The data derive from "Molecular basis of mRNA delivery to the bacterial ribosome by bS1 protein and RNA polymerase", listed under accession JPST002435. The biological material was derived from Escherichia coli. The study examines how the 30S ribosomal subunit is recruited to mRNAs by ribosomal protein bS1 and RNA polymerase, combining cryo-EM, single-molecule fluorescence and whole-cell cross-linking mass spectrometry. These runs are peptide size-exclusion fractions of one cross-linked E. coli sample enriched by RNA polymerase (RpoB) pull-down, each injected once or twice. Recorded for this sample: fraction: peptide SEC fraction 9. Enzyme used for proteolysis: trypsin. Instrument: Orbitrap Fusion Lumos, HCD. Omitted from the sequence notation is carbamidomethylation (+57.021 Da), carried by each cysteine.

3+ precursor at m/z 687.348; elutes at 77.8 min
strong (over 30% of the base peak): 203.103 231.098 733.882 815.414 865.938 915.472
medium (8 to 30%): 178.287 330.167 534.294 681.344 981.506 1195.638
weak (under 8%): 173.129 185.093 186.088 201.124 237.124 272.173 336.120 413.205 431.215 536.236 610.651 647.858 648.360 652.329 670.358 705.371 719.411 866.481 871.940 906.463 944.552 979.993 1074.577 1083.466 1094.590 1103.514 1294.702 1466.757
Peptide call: TEVTYGDVTLDFGKPFE[Methyl]K
Confidence in the match: good, 85%
Modified residues: methylation on E17; Formula: C95H142N20O31; Calculated mass: 2059.0150 Da; Matched intensity: 89%; Bond coverage: 13 of 17; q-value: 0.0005; Protein: Lysine--tRNA ligase (lysS, Q8XD57); Protein positions: 309-326; Neutral mass: 2059.022 Da; Order taken from the database: G13-K14, P15-K18
Peak labels:
| m/z | ion |
|---|---|
| 173.129 | int. VT-CO |
| 201.124 | int. VT |
| 203.103 | a2 |
| 231.098 | b2 |
| 330.167 | b3 |
| 336.120 | int. YGD |
| 413.205 | b4-H2O |
| 431.215 | b4 |
| 534.294 | y4 |
| 610.651 | y16+++ |
| 647.858 | y11++ |
| 648.360 | y11++ iso1 |
| 681.344 | precursor-H2O+++ |
| 705.371 | y12++ |
| 719.411 | y6 |
| 733.882 | y13++ |
| 815.414 | y14++ |
| 865.938 | y15++ |
| 866.481 | y7 |
| 906.463 | y16-H2O++ |
| 915.472 | y16++ |
| 979.993 | y17++ |
| 981.506 | y8 |
| 1094.590 | y9 |
| 1195.638 | y10 |
| 1294.702 | y11 |
| 1466.757 | y13 |